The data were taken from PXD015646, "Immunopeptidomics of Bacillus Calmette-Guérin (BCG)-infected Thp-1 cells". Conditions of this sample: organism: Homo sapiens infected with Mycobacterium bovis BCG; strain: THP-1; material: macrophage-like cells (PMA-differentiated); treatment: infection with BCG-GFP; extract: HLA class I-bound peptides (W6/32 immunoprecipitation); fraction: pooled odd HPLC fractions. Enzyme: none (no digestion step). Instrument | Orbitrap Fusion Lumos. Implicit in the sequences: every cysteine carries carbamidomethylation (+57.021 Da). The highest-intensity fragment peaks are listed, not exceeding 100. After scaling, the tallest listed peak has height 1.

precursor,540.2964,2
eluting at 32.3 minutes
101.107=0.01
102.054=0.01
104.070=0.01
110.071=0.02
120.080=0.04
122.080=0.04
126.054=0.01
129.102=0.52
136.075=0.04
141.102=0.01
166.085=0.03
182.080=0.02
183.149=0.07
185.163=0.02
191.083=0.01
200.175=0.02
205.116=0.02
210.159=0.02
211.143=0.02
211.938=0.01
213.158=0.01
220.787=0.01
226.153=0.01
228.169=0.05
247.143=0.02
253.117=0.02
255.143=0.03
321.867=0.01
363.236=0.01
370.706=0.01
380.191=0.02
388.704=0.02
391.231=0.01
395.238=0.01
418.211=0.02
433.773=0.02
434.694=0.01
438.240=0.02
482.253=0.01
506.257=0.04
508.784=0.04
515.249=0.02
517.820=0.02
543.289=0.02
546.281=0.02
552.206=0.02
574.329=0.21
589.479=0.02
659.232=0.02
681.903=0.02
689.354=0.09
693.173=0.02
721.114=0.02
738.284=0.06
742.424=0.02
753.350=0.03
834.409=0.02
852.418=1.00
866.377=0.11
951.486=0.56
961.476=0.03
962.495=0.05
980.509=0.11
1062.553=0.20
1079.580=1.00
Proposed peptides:
1) KVYDNRVSV 0.99
PTMs: none
Molecular formula: C47H78N14O15
Monoisotopic mass: 1078.5771 Da
Mass error: +1.1 ppm
Explained intensity: 64%
Cleavages seen: 7 of 8
Observed mass: 1078.578 Da
Order not shown by the fragments: N5-R6
Fragment ions: 101.107 a1; 136.075 Y immonium; 200.175 a2; 205.116 y2; 210.159 b2-H2O; 211.143 b2-NH3; 228.169 b2; 363.236 a3; 380.191 b6-NH3^2; 388.704 b6^2; 391.231 b3; 438.240 b7^2; 506.257 b4; 574.329 y5; 689.354 y6; 834.409 y7-H2O; 852.418 y7; 951.486 y8; 962.495 b8; 1079.580 parent